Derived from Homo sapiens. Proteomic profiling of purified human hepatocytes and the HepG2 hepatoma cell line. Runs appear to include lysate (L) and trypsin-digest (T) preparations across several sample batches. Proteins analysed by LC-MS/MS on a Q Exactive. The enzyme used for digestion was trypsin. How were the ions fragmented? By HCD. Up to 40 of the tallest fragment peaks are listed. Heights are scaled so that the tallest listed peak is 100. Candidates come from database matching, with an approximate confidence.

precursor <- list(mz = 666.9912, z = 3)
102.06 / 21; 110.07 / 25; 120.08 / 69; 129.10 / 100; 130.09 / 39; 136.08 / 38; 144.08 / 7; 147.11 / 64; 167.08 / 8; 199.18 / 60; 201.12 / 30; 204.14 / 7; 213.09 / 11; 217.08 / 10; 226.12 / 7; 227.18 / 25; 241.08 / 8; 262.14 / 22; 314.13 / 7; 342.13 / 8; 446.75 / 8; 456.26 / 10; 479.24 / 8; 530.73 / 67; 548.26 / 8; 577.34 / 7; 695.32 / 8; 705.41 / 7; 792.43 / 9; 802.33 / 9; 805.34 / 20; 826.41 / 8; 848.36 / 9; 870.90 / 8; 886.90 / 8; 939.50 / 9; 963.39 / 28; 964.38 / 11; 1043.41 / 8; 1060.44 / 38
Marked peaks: {"immonium E": 102.06, "immonium H": 110.07, "immonium F": 120.08, "y1-H2O": 129.10, "y1-NH3": 130.09, "y1": 147.11, "a2": 199.18, "PN[Deamidated] internal": 213.09, "b2": 227.18, "y2": 262.14, "PN[Deamidated]E internal": 342.13, "VNHQ internal": 479.24, "y9 2+": 530.73, "b5": 577.34, "b6": 705.41, "b7": 792.43, "y7": 848.36, "y15 2+": 886.90, "b8": 939.50, "y8": 963.39, "y9-NH3": 1043.41, "y9": 1060.44}
Interpretation: ILVNHQSFPN[Deamidated]EENDVDK
Probability: 85%
Other contenders: ILVNHQSFPNEEN[Deamidated]DVDK (10%)
The site of the modification is ambiguous.
Formula: C86H131N23O32
Calculated mass: 1997.9330 Da
Explained intensity: 75%
Bonds covered: 9 of 16
Taxon: Homo sapiens
Observed mass: 1997.952 Da
Residues the ladder does not order: V3-H5, E11-V15